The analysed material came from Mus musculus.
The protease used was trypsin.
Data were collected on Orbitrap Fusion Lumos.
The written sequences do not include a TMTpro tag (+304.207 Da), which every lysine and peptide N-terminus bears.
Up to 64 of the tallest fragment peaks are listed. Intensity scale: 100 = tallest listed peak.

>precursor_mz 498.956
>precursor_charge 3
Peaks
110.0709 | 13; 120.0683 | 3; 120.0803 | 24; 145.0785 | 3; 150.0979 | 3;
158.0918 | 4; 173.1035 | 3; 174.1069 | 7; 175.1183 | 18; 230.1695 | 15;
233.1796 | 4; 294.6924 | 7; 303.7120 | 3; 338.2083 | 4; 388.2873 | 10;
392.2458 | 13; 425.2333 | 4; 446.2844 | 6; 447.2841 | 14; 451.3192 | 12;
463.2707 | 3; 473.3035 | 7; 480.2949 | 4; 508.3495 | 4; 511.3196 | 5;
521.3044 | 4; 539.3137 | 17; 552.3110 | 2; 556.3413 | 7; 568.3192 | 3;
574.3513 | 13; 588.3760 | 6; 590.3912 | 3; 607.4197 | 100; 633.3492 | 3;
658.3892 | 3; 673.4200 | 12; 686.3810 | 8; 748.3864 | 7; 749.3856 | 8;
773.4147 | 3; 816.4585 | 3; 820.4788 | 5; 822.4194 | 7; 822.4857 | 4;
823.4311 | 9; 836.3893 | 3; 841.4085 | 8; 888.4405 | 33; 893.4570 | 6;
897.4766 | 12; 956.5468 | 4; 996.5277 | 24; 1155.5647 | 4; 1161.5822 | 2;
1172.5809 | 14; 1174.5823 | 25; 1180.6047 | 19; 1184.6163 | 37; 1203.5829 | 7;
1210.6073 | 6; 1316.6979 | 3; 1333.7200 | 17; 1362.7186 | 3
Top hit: SFFSDKR (high)
Modified residues: only the fixed ones
Calculated mass: 1493.8488 Da
Intensity explained: 38%
Bonds covered: 6 of 6
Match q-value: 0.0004
Protein: Transmembrane emp24 domain-containing protein 7 (Tmed7, D3YZZ5)
Position in protein: 210-216
Protein's organism: Mus musculus
Observed mass: 1493.846 Da
Order taken from the database: none
Ion assignments: imm. F = 120.0803 | y1-NH3 = 158.0918 | y1 = 175.1183 | b1 = 392.2458 | a2 = 511.3196 | b2-H2O = 521.3044 | b2 = 539.3137 | y6^2+ = 552.3110 | y2-NH3 = 590.3912 | y2 = 607.4197 | a3 = 658.3892 | b3 = 686.3810 | b4 = 773.4147 | b5 = 888.4405 | y5 = 956.5468